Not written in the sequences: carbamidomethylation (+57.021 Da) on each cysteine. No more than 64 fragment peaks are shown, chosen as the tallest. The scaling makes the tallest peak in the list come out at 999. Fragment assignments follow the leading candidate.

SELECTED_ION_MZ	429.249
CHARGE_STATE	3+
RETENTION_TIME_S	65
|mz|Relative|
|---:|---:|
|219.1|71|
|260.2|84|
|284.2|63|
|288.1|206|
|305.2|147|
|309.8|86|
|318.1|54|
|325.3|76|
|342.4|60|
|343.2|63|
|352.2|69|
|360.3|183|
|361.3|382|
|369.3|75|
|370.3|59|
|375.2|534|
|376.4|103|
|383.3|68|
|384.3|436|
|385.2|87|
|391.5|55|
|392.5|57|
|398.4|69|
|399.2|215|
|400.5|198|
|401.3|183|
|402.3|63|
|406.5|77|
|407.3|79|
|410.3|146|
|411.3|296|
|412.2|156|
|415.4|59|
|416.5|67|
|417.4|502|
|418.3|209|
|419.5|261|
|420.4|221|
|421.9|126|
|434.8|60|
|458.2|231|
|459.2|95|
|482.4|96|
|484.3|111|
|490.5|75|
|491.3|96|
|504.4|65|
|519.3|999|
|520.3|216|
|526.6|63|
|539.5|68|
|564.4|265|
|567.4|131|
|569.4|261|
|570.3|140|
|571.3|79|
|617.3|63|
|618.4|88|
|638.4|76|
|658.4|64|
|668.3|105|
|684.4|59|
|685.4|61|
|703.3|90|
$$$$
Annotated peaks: 305.2 y3 +ASK; 519.3 y5 +TI; 618.4 y6 +V; 309.8 y6^2; 360.3 y7^2 +T; 325.3 b3 +[Delta:H(2)C(2)]-INA; 567.4 b5 +LE; 668.3 b6 +T; 384.3 b7^2 +V; 491.3 b9^2 +TI; 375.2 b7-H2O^2; 520.3 y5 13C
Best hit: [Delta:H(2)C(2)]-INALETVTIASK - 0.75
Measured neutral mass: 1284.725 Da

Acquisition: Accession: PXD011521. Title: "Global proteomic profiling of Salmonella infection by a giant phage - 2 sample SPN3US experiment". The digestion used trypsin. Data acquired on LTQ Orbitrap Velos. The fragment scans are low resolution (about ±0.5 m/z).